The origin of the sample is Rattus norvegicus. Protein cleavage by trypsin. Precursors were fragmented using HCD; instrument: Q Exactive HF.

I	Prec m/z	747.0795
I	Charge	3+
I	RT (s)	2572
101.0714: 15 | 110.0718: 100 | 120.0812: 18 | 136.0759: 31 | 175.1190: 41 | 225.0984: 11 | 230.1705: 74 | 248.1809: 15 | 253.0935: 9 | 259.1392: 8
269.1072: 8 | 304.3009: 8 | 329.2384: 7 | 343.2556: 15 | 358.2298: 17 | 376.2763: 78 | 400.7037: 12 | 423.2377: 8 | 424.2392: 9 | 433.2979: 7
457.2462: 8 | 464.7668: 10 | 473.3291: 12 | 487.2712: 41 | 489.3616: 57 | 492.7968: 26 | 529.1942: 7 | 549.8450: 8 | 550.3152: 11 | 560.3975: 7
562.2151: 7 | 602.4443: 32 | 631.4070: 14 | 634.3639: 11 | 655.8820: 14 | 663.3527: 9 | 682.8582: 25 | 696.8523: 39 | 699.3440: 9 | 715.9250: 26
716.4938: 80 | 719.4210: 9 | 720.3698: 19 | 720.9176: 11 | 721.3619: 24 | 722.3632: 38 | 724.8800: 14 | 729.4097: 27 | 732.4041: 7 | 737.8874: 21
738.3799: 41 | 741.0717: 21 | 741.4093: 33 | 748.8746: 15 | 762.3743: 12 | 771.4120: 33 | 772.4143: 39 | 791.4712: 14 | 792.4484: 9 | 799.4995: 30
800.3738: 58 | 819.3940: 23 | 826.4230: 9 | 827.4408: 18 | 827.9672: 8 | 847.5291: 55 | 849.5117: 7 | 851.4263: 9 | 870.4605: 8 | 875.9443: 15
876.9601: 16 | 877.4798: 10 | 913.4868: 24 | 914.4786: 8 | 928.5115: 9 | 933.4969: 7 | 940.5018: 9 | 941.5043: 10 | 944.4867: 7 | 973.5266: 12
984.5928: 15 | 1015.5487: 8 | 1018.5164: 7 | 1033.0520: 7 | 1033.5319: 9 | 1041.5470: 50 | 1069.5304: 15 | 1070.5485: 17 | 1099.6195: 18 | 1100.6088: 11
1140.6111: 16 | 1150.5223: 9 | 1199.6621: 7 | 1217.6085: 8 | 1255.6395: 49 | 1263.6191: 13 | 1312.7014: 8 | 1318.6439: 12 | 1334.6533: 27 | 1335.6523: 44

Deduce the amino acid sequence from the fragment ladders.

Converting the precursor at m/z 747.0795 (3+) to neutral mass gives 2238.217 Da.

Starting from water plus a proton (19.018), the y series reads from the C-terminus:
y1 376.2763: +357.2585 = K(+229.16)
y2 489.3616: +113.0853 = L/I
y3 602.4443: +113.0827 = L/I
y4 716.4938: +114.0495 = N
y5 847.5291: +131.0353 = M
y6 984.5928: +137.0637 = H
y7 1099.6195: +115.0267 = D
How far from the last y ion to MH+? 1139.60 = a gap of unknown composition

Starting from a proton (1.007), the b series reads from the N-terminus:
b1 358.2298: +357.2225 = Q with the terminal +229.16
b2 487.2712: +129.0414 = E
b 913.4868: +426.2156 = a gap of unknown composition
b 1041.5470: +128.0602 = Q
b 1140.6111: +99.0641 = V
b 1255.6395: +115.0284 = D

From these steps alone: [+229.1629]-QE(426.2156 Da)QVDHMNLLK[+229.1629]. Leu and Ile weigh the same, so both are written L.

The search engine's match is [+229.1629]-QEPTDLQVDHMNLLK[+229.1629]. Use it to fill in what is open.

The gap of 426.2156 is PTDL, calculated 426.211.
Its calculated mass is 2238.208 Da, and the precursor gives 2238.217.

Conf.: high
Annotation:
376.2763 y(1)
489.3616 y(2)
602.4443 y(3)
716.4938 y(4)
847.5291 y(5)
984.5928 y(6)
492.7968 y(6)++
1099.6195 y(7)
550.3152 y(7)++
941.5043 y(14)++
358.2298 b(1)
487.2712 b(2)
913.4868 b(6)
1041.5470 b(7)
1140.6111 b(8)
1255.6395 b(9)
696.8523 b(10)++
762.3743 b(11)++
819.3940 b(12)++
875.9443 b(13)++
741.0717 prec-H2O+++
741.4093 prec-NH3+++
225.0984 int(DH-CO)
253.0935 int(DH)
269.1072 int(HM)
101.0714 imm Q
110.0718 imm H
230.1705 intact tag
Probably mixed in: [+229.1629]-GISNQPFPELHC[+57.0215]AALK[+229.1629], 3+, precursor 747.42. Ions: y(3) 560.3975, b(5) 729.4097, y(5) 791.4712, b(7) 973.5266